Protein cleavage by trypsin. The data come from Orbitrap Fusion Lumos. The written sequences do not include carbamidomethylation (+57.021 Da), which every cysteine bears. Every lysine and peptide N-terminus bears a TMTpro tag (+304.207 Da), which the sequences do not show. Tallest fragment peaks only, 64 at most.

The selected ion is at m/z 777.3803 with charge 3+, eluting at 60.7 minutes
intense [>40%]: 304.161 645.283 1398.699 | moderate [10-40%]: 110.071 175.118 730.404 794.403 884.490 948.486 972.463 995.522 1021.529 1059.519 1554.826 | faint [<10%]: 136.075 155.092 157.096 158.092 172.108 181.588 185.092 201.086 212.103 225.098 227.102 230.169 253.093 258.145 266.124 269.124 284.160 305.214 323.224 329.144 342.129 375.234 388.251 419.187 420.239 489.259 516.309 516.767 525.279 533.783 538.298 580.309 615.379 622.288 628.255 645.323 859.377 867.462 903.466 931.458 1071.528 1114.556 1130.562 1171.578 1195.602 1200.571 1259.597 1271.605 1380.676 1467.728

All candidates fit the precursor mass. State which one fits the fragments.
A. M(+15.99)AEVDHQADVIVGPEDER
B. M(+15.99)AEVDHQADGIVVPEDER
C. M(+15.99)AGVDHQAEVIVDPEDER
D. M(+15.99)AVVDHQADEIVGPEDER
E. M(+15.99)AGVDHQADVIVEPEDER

Choice C, M(+15.99)AGVDHQAEVIVDPEDER. Ion matches (b and y): 4 for A, 4 for B, 15 for C, 4 for D and 11 for E.

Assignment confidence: 0.99
Fragment ions:
175.118  y1
304.161  y2
419.187  y3
645.283  y5
859.377  y7
972.463  y8
1071.528  y9
1200.571  y10
1271.605  y11
580.309  b3
794.403  b5
931.458  b6
1059.519  b7
1130.562  b8
1259.597  b9
158.092  y1-NH3
628.255  y5-NH3
516.309  b3-CH4SO
615.379  b4-CH4SO
730.404  b5-CH4SO
867.462  b6-CH4SO
995.522  b7-CH4SO
1195.602  b9-CH4SO
903.466  a6
157.096  GV internal
201.086  AE internal
225.098  DH-CO internal
227.102  PE internal
253.093  DH internal
266.124  HQ internal
329.144  QAE internal
342.129  DPE internal
110.071  Imm-H
305.214  tag ion